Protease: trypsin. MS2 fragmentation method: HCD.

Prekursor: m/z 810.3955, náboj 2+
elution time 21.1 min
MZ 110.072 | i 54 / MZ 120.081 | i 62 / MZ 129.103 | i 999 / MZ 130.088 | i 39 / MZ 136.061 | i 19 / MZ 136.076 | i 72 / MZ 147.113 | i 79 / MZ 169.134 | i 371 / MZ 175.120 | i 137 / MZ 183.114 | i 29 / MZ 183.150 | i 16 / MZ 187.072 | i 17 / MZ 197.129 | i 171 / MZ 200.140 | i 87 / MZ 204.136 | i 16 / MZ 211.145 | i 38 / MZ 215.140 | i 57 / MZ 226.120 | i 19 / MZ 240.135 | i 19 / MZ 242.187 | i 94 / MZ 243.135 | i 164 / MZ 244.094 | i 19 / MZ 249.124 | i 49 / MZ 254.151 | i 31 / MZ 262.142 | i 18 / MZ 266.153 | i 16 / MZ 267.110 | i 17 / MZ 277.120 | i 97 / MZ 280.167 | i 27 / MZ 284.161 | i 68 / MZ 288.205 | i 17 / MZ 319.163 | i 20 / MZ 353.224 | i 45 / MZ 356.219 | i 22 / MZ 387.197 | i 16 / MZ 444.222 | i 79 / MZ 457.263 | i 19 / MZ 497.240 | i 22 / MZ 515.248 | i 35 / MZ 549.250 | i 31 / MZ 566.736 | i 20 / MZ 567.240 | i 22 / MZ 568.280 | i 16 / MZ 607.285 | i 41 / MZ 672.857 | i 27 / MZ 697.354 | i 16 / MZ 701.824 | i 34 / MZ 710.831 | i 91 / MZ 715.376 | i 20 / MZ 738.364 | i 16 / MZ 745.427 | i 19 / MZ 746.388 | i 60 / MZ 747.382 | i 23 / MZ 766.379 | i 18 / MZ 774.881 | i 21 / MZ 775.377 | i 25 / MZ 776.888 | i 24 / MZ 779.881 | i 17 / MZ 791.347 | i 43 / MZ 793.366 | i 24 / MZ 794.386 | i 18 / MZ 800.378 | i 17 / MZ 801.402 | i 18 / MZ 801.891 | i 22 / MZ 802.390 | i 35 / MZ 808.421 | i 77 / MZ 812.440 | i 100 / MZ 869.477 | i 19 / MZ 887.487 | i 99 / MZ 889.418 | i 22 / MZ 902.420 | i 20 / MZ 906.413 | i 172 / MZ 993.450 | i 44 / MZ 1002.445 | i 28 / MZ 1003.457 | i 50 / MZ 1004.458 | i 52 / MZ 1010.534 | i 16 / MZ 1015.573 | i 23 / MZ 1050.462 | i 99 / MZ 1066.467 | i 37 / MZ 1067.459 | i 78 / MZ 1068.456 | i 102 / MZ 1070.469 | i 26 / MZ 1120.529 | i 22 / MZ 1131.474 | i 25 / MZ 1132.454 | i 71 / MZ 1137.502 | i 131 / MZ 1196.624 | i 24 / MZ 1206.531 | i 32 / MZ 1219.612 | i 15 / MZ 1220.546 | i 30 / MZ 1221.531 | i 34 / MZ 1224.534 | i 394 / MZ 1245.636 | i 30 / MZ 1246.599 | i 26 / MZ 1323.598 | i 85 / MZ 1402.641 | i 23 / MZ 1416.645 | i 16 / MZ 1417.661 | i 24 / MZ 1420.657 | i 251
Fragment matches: y1 +R (175.120); y3 +PD (387.197); y4 +G (444.222); y5 +Y (607.285); y6 +W (793.366); y7 +P[Oxidation] (906.413); y8 +S (993.450); y9 +G (1050.462); y10 +S (1137.502); y11 +S (1224.534); y12 +V (1323.598); y13 +P (1420.657); y13 2+ (710.831); y14 2+ +K (774.881); b2 +AK (200.140); y11-H2O (1206.531); y13-H2O (1402.641); y13-H2O 2+ (701.824); b2-NH3 (183.114); b3-NH3 (280.167); b8-NH3 (697.354); parent-NH3 2+ (801.891); internal PVS-H2O (266.153); internal PVS (284.161); internal PVSSGS (515.248); imm(Y) (136.076); y14 2+ isotope (775.377); parent-NH3 2+ isotope (802.390)
Proposed peptides:
* AKPVSSGSP[Oxidation]WYGPDR (prob. 65%)
* AKPVSSGSPW[Oxidation]YGPDR (prob. 20%)
Too few site-determining ions to place the modification firmly.